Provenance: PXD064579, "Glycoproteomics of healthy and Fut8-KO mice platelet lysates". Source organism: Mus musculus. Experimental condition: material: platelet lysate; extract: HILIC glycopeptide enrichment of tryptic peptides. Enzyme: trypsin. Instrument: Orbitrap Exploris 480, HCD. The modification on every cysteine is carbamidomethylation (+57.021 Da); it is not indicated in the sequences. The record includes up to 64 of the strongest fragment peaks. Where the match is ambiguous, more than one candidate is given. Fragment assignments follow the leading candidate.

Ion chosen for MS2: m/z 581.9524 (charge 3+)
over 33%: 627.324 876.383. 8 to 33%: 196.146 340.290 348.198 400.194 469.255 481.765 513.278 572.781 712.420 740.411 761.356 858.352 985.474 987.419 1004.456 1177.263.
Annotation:
* 469.255 = y4
* 761.356 = y6 +YE
* 876.383 = y7 +D
* 1004.456 = y8 +Q
* 400.194 = b3 +NRE
* 513.278 = b4 +I
* 627.324 = b5 +N
* 740.411 = b6 +L
* 987.419 = y8-NH3
Rank 1: NREINLQDYEGHQK, high, 99%
Modifications: none
Molecular formula: C73H114N24O26
Mass error: +1.0 ppm
Matched intensity: 72%
Cleavages seen: 7 of 13
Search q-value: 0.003
Cleavage: one end was not made by the enzyme
Stretches of unproven order: N1-E3, Y9-E10, G11-K14